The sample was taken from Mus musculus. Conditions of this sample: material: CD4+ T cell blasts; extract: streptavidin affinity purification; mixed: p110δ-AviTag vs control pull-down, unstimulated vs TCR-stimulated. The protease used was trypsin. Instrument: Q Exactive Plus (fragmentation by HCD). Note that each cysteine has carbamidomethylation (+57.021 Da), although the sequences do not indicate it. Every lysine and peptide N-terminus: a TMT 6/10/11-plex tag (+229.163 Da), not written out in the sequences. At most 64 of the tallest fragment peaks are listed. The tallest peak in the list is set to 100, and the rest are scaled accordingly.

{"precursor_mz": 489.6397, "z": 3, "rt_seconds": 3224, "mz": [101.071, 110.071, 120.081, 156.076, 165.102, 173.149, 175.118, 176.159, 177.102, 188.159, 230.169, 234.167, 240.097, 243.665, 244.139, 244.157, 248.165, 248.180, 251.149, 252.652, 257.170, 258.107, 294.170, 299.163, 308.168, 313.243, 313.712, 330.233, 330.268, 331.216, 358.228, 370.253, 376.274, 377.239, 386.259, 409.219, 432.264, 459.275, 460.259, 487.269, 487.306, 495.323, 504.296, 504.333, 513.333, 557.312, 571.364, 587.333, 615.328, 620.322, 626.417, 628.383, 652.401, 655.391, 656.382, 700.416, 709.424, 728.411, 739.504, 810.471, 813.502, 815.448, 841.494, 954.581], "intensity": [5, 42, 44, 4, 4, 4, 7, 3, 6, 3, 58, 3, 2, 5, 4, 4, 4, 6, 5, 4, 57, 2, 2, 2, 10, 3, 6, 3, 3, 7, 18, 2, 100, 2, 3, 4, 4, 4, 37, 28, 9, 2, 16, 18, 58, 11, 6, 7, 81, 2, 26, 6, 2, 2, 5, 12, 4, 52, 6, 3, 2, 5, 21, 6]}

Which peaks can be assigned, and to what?
376.274 is y1, 513.333 is y2, 257.170 is y2++, 626.417 is y3, 313.712 is y3++, 739.504 is y4, 370.253 is y4++, 358.228 is b1, 487.269 is b2, 615.328 is b3, 728.411 is b4, 841.494 is b5, 954.581 is b6, 495.323 is y2-H2O, 330.233 is a1, 459.275 is a2, 587.333 is a3, 700.416 is a4, 813.502 is a5, 240.097 is internal EQ-H2O, 251.149 is internal LH, 258.107 is internal EQ, 101.071 is immonium Q, 110.071 is immonium H, 230.169 is whole tag

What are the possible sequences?
QEQLLLHK [99%]